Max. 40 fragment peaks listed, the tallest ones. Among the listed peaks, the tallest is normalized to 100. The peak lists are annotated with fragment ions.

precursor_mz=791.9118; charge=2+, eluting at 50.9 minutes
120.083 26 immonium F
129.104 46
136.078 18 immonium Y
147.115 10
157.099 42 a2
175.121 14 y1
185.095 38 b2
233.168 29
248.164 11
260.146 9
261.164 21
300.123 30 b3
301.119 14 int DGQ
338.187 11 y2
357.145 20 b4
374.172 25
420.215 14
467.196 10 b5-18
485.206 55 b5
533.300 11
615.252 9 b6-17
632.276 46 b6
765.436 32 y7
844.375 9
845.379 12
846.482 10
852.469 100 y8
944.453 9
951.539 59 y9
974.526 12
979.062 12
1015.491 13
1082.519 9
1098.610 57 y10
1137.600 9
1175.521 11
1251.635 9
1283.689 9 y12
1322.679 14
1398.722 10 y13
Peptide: [Delta:H(2)C(2)]-SADGQFVSGGSILYR (confidence 0.85)
Monoisotopic mass: 1581.7787 Da | Error: +19.1 ppm | Intensity explained: 66% | Cleavages seen: 9 of 14 | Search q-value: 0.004 | From protein: Large ribosomal subunit protein bL27 (rpmA, A0A1D2LZK1) | Protein's organism: Brochothrix thermosphacta | Observed mass: 1581.809 Da | Residues the ladder does not order: S1-A2, G9-L13

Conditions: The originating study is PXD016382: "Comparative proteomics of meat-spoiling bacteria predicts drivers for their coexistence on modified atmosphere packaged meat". Sample details: material: bacterial cells; medium: meat simulation medium; time: exponential growth phase. Protease for the digest: trypsin. Instrument: Q Exactive HF-X; fragmentation: HCD.